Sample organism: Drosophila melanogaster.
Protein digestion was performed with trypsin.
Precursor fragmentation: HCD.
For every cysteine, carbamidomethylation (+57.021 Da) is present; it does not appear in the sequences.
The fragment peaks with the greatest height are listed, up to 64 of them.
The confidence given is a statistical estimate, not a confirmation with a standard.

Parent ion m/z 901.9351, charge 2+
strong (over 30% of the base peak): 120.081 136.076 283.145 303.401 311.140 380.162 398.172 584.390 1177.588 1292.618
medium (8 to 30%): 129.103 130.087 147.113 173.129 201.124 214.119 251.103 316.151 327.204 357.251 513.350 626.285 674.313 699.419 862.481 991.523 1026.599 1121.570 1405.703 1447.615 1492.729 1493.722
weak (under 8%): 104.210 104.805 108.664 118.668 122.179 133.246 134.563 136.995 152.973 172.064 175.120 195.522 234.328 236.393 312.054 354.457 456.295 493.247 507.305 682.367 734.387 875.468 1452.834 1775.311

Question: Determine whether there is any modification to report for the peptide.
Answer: Modifications to report: none.

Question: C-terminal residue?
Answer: K, that is, lysine.

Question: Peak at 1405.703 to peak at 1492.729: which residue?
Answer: The step is 87.026; serine (S) has residue mass 87.032 and matches it.

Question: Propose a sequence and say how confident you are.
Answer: FYSIDGEEYDARPIK (almost certain, 99%)

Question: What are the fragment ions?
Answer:
283.145 a2
584.390 y5
1292.618 y11
136.076 imm(Y)
1177.588 y10
120.081 imm(F)
380.162 b3-H2O
398.172 b3
311.140 b2
173.129 int(SI-CO)
1493.722 y13 iso1
991.523 y8
862.481 y7
1492.729 y13
357.251 y3
147.113 y1
129.103 y1-H2O
699.419 y6
201.124 int(SI)
130.087 y1-NH3
1405.703 y12
251.103 int(YS)
626.285 b5
316.151 int(SID)
513.350 y4
493.247 b4-H2O

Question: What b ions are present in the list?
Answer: b2, b3 and b5.

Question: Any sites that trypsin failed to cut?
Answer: No missed cleavages.

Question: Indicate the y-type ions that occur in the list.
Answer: y1, y3, y4, y5, y6, y7, y8, y10, y11, y12 and y13.